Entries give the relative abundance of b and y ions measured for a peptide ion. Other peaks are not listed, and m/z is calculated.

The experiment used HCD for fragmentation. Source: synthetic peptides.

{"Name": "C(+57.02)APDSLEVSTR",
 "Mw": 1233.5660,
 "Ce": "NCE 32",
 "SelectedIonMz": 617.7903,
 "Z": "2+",
 "mz": [175.119, 232.075, 276.167, 296.158, 329.128, 363.199, 444.155, 462.267, 502.256, 537.775, 591.310, 644.271, 704.394, 791.426, 906.453, 1003.505, 1074.543],
 "intensity": [39, 302, 18, 6, 20, 92, 6, 114, 502, 27, 186, 5, 87, 297, 185, 1000, 20],
 "label": ["y1", "b2", "y2", "y5++", "b3", "y3", "b4", "y4", "y9++", "y10++", "y5", "b6", "y6", "y7", "y8", "y9", "y10"]}

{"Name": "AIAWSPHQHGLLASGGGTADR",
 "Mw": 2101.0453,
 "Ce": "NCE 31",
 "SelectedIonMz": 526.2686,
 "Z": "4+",
 "mz": [175.119, 181.095, 185.128, 231.619, 256.166, 260.130, 288.640, 290.146, 317.151, 360.667, 361.183, 396.186, 442.245, 462.231, 519.252, 529.277, 543.267, 576.274, 599.809, 606.310, 633.295, 639.982, 656.352, 670.339, 691.870, 720.327, 735.386, 738.869, 787.395, 791.364, 820.918, 830.911, 871.442, 904.448, 1074.554, 1198.612],
 "intensity": [514, 30, 1000, 126, 247, 41, 30, 166, 42, 93, 630, 33, 67, 314, 522, 139, 260, 566, 609, 29, 739, 35, 220, 129, 105, 725, 42, 146, 219, 387, 33, 226, 49, 134, 26, 71],
 "label": ["y1", "y3++", "b2", "y4++", "b3", "y5++", "y6++", "y2", "y7++", "y8++", "y3", "y9++", "b4", "y4", "y5", "b5", "b10++", "y6", "b11++", "y13++", "y7", "y19+++", "b12++", "y14++", "b13++", "y8", "b14++", "y15++", "y16++", "y9", "b17++", "y17++", "b18++", "y10", "y12", "b11"]}

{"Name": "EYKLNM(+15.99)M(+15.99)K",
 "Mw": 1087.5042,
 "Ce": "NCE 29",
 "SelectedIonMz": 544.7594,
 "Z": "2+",
 "mz": [147.113, 294.148, 398.706, 441.184, 480.238, 555.227, 668.311, 796.406],
 "intensity": [586, 123, 696, 140, 687, 708, 1000, 532],
 "label": ["y1", "y2", "y6++", "y3", "y7++", "y4", "y5", "y6"]}